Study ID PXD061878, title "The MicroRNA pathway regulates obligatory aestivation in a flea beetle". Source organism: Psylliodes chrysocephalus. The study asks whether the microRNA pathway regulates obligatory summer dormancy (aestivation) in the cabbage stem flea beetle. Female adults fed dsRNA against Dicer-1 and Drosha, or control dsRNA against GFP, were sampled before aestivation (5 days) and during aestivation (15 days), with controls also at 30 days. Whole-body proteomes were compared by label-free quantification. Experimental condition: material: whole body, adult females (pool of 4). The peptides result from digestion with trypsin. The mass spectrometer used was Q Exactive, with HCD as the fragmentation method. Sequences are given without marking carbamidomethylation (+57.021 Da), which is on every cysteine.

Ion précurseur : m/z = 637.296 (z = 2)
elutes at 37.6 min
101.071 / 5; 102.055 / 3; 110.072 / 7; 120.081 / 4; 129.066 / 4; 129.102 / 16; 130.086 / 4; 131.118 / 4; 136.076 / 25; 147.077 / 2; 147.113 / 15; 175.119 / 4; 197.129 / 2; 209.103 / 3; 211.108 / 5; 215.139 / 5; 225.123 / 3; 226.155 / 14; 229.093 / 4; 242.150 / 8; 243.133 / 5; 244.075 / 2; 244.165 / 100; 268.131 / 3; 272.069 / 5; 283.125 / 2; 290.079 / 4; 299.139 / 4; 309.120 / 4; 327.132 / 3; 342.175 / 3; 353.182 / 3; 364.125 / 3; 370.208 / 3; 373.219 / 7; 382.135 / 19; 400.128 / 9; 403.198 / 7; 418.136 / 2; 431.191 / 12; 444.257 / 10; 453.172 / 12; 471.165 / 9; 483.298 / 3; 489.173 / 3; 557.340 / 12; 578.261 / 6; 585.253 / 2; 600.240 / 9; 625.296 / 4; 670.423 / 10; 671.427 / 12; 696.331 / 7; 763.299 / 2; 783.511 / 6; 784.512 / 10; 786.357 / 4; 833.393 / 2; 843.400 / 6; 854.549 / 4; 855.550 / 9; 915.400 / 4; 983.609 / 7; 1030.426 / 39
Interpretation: LN(-nh3)GYFAHEDPK (moderate)
Annotated peaks: 147.11 [y1+ +K]; 244.17 [y2+ +P]; 625.30 [y5+ +HED]; 696.33 [y6+ +A]; 843.40 [y7+ +F]; 211.11 [b2+ +LN(-nh3)]; 268.13 [b3+ +G]; 431.19 [b4+ +Y]; 578.26 [b5+ +F]; 786.36 [b7+ +AH]; 915.40 [b8+ +E]; 1030.43 [b9+ +D]; 129.10 [y1-H2O+]; 130.09 [y1-NH3+]; 226.16 [y2-H2O+]; 403.20 [a4+]; 209.10 [internal AH]; 364.13 [internal HED-H2O]; 382.14 [internal HED]; 453.17 [internal AHED]; 102.06 [imm(E)]; 110.07 [imm(H)]; 120.08 [imm(F)]; 136.08 [imm(Y)]